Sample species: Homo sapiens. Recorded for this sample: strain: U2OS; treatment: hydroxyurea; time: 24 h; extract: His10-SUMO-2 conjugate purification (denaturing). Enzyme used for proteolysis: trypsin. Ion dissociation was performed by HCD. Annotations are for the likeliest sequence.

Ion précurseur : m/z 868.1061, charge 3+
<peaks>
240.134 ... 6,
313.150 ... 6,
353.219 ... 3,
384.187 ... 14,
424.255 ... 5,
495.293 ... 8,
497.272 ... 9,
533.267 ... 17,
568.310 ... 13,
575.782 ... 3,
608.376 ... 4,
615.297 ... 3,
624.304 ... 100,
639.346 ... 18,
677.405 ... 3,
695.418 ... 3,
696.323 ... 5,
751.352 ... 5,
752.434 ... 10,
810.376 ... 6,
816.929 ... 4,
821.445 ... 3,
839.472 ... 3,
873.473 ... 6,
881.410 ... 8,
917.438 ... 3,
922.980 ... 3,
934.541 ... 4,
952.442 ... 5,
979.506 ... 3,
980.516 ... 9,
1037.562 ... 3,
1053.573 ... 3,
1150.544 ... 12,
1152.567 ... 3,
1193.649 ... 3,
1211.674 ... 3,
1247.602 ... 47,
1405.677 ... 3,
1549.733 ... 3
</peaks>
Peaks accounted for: 533.267: y5, 696.323: y6, 810.376: y7, 881.410: y8, 952.442: y9, 1150.544: y11, 575.782: y11^2+, 1247.602: y12, 624.304: y12^2+, 1405.677: y14, 1549.733: y16, 313.150: b3, 384.187: b4, 497.272: b5, 568.310: b6, 639.346: b7, 752.434: b8, 839.472: b9, 1053.573: b11, 615.297: y12-H2O^2+, 917.438: y19-NH3^2+, 821.445: b9-H2O, 934.541: b10-H2O, 240.134: int. PAA, 353.219: int. PAAL, 424.255: int. PAALA, 495.293: int. PAALAA
Proposed peptide: [+43.0058]-TPAALAALSLTGSGTPPTAANYPSSSR - firm, 99%
Calculated monoisotopic mass: 2601.3035 Da
Explained intensity: 86%
Backbone bonds with an ion: 16 of 26
Protein: Serine/arginine repetitive matrix protein 2 (SRRM2, Q9UQ35)
Protein's organism: Homo sapiens